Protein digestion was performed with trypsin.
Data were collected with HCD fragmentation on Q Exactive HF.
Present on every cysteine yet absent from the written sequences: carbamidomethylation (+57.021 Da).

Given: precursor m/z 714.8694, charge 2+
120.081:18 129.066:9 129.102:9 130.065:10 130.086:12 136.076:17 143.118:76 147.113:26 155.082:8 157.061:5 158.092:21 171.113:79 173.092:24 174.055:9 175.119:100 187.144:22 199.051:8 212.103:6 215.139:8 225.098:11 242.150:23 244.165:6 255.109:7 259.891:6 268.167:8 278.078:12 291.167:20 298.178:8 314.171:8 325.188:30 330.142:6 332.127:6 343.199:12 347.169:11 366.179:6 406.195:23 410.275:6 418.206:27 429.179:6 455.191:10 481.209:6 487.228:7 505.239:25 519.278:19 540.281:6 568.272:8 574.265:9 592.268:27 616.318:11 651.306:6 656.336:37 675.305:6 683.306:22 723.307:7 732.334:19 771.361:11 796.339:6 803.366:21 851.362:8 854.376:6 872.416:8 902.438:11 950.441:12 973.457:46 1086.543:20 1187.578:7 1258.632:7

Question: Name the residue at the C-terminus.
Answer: That is lysine (K).

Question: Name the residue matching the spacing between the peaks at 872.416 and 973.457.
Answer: The separation is 101.041, consistent with threonine (T) at residue mass 101.048.

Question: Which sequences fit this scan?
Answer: GIATLTTDHIDGSK
Confidence: 99%

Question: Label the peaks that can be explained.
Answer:
- 147.11: y1
- 291.17: y3
- 406.20: y4
- 519.28: y5
- 656.34: y6
- 771.36: y7
- 872.42: y8
- 973.46: y9
- 487.23: y9²⁺
- 1086.54: y10
- 1187.58: y11
- 1258.63: y12
- 171.11: b2
- 242.15: b3
- 343.20: b4
- 129.10: y1-H2O
- 130.09: y1-NH3
- 325.19: b4-H2O
- 143.12: a2
- 155.08: AT-H2O internal
- 173.09: AT internal
- 187.14: TL-CO internal
- 215.14: TL internal
- 366.18: DHI internal
- 455.19: TTDH internal

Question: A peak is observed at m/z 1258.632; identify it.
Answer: m/z 1258.632 is y12: the last 12 residues (ATLTTDHIDGSK), charge 1+.

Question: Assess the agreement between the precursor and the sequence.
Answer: A theoretical m/z of 714.8701 puts the error at -1.0 ppm.

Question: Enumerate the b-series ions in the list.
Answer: b2, b3 and b4.